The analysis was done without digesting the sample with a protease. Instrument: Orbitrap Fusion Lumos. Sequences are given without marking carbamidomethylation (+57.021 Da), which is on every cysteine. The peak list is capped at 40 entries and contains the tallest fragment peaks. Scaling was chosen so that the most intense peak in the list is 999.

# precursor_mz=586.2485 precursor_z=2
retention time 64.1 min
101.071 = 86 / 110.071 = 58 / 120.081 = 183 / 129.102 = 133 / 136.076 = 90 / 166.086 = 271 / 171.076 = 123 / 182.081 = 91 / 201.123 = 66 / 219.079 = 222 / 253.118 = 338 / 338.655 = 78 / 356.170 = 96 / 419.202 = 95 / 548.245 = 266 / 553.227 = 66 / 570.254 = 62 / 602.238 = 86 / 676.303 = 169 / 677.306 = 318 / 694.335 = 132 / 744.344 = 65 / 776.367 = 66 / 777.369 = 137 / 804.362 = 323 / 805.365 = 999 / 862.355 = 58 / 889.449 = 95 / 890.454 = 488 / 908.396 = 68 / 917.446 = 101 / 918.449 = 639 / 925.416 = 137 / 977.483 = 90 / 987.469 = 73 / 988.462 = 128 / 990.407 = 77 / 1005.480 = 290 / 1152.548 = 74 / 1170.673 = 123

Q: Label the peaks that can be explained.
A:
ion	m/z
Imm-Q	101.071
Imm-H	110.071
Imm-F	120.081
Imm-Y	136.076
y1	182.081
a2	219.079
y4-NH3	553.227
y4	570.254
b5	602.238
b7	862.355
y7-NH3	908.396
y7	925.416
b8	990.407

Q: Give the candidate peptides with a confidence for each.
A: DMFAHPYQY
Est. probability: 99%

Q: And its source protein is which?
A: Exosome complex component 10 (EXOSC10, Q01780, Homo sapiens), residues 252 to 260.

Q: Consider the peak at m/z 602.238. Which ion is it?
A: Assignment for m/z 602.238: b5, i.e. the first 5 residues (DMFAH), charge 1+.

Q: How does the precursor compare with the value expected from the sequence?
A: Error in ppm: +1.7 (calculated m/z 586.2475).